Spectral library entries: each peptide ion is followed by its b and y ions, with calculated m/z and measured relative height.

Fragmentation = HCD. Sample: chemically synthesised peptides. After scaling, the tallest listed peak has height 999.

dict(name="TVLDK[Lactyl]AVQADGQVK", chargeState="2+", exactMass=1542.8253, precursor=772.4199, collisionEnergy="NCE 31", peakList={147.113: (208, "y1"), 201.123: (999, "b2"), 314.207: (53, "b3"), 373.196: (41, "y7^2"), 374.240: (14, "y3"), 422.730: (9, "y8^2"), 429.234: (314, "b4"), 431.261: (208, "y4"), 546.288: (187, "y5"), 558.306: (89, "y10^2"), 617.325: (242, "y6"), 629.350: (66, "b5"), 700.388: (119, "b6"), 745.384: (431, "y7"), 799.456: (48, "b7"), 844.452: (514, "y8"), 915.489: (633, "y9"), 927.515: (4, "b8"), 1115.605: (235, "y10"), 1230.632: (246, "y11"), 1343.717: (319, "y12"), 1442.785: (11, "y13")})

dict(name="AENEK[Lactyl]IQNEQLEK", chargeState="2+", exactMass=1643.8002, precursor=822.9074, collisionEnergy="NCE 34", peakList={147.113: (458, "y1"), 201.087: (401, "b2"), 276.155: (140, "y2"), 315.130: (227, "b3"), 389.239: (327, "y3"), 444.173: (265, "b4"), 517.298: (164, "y4"), 601.325: (94, "y9^2"), 644.289: (181, "b5"), 760.384: (496, "y6"), 888.442: (853, "y7"), 1001.526: (999, "y8"), 1201.642: (295, "y9")})

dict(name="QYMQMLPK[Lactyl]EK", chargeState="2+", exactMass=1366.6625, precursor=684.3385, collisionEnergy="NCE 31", peakList={147.113: (82, "y1"), 276.155: (63, "y2"), 292.129: (154, "b2"), 423.170: (156, "b3"), 476.271: (85, "y3"), 538.778: (4, "y8^2"), 551.228: (13, "b4"), 573.324: (999, "y4"), 682.269: (5, "b5"), 686.408: (235, "y5"), 817.449: (273, "y6"), 945.507: (118, "y7"), 1076.548: (178, "y8"), 1221.564: (4, "b9"), 1239.611: (16, "y9")})

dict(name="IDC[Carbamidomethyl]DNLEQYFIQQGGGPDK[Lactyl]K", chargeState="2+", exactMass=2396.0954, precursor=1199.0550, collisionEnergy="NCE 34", peakList={147.113: (56, "y1"), 229.118: (90, "b2"), 347.229: (949, "y2"), 462.256: (74, "y3"), 559.309: (397, "y4"), 616.330: (399, "y5"), 673.352: (366, "y6"), 730.373: (999, "y7"), 858.432: (123, "y8"), 986.490: (248, "y9"), 1099.574: (300, "y10"), 1246.643: (349, "y11"), 1409.706: (270, "y12"), 1537.765: (76, "y13"), 1666.807: (74, "y14")})

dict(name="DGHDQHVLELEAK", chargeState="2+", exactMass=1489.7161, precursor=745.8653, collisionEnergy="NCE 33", peakList={147.113: (739, "y1"), 218.150: (999, "y2"), 310.115: (483, "b3"), 347.193: (226, "y3"), 395.167: (252, "b7^2"), 425.142: (535, "b4"), 451.709: (186, "b8^2"), 460.277: (289, "y4"), 516.231: (956, "b9^2"), 553.200: (408, "b5"), 572.773: (410, "b10^2"), 637.294: (178, "b11^2"), 659.841: (314, "y11^2"), 688.352: (332, "y12^2"), 690.259: (674, "b6"), 702.403: (584, "y6"), 789.327: (627, "b7"), 801.472: (250, "y7"), 902.411: (355, "b8"), 938.531: (450, "y8"), 1031.454: (623, "b9"), 1066.589: (97, "y9"), 1144.538: (278, "b10"), 1181.616: (398, "y10"), 1273.581: (330, "b11"), 1344.618: (81, "b12")})

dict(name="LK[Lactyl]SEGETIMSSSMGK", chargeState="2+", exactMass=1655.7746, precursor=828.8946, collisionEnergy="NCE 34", peakList={147.113: (167, "y1"), 204.134: (152, "y2"), 314.207: (579, "b2"), 335.175: (136, "y3"), 401.239: (192, "b3"), 422.207: (185, "y4"), 509.239: (226, "y5"), 530.282: (36, "b4"), 587.304: (26, "b5"), 596.271: (415, "y6"), 727.311: (441, "y7"), 772.353: (32, "y14^2"), 840.395: (178, "y8"), 941.443: (242, "y9"), 1070.486: (61, "y10"), 1127.507: (419, "y11"), 1256.550: (235, "y12"), 1343.582: (999, "y13"), 1543.698: (27, "y14")})

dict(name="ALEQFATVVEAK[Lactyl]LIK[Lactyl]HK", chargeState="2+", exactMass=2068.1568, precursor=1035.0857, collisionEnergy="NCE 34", peakList={147.113: (462, "y1"), 185.128: (596, "b2"), 284.172: (539, "y2"), 314.171: (331, "b3"), 442.230: (244, "b4"), 484.288: (999, "y3"), 589.298: (313, "b5"), 597.372: (515, "y4"), 660.335: (207, "b6"), 710.456: (245, "y5"), 910.572: (267, "y6"), 981.609: (348, "y7"), 1110.652: (608, "y8"), 1209.720: (786, "y9"), 1308.789: (259, "y10"), 1409.836: (585, "y11"), 1480.873: (485, "y12"), 1627.942: (258, "y13")})